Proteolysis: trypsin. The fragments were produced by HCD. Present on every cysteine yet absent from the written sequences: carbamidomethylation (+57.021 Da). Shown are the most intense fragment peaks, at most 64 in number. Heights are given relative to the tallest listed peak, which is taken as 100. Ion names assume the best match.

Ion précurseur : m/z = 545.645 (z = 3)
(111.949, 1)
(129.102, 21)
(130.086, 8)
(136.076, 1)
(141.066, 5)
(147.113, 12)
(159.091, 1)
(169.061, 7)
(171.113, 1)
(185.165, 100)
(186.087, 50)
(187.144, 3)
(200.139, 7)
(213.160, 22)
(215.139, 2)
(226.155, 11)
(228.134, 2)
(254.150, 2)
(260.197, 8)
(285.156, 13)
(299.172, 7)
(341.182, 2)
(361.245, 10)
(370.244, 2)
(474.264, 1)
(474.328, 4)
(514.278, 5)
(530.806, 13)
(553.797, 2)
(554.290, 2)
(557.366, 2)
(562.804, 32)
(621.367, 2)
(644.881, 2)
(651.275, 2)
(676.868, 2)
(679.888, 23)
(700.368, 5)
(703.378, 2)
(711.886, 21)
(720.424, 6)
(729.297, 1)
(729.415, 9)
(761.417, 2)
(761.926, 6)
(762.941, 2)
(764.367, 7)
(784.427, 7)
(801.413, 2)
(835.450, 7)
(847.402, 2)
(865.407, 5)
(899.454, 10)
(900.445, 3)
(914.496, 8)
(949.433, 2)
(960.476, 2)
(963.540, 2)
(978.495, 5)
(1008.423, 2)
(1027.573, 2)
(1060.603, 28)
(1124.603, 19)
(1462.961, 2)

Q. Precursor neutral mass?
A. In daltons, 1633.913, from (m/z − 1.00728) × 3.

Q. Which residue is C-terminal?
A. Lysine [K].

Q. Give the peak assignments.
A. 147.11 y1 +K; 260.20 y2 +L; 361.25 y3 +T; 474.33 y4 +I; 621.37 y5 +M[Oxidation]; 784.43 y6 +Y; 899.45 y7 +D; 514.28 y8++ +K; 1124.60 y9 +P; 562.80 y9++; 711.89 y12++ +ANL; 761.42 y13++ +V; 213.16 b2 +LV; 129.10 y1-H2O; 130.09 y1-NH3; 557.37 y5-CH4SO; 720.42 y6-CH4SO; 835.45 y7-CH4SO; 1060.60 y9-CH4SO; 530.81 y9-CH4SO++; 553.80 y9-H2O++; 554.29 y9-NH3++; 679.89 y12-CH4SO++; 703.38 y12-NH3++; 185.17 a2; 171.11 int VA; 186.09 int AN; 187.14 int IT-CO; 200.14 int NL-CO; 215.14 int IT; 226.16 int PK; 228.13 int NL; 285.16 int VAN; 299.17 int ANL; 341.18 int PKD; 764.37 int PKDYM[Oxidation]I; 136.08 imm(Y)

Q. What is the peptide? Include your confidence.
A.
  LVANLPKDYM[Oxidation]ITLK: 99%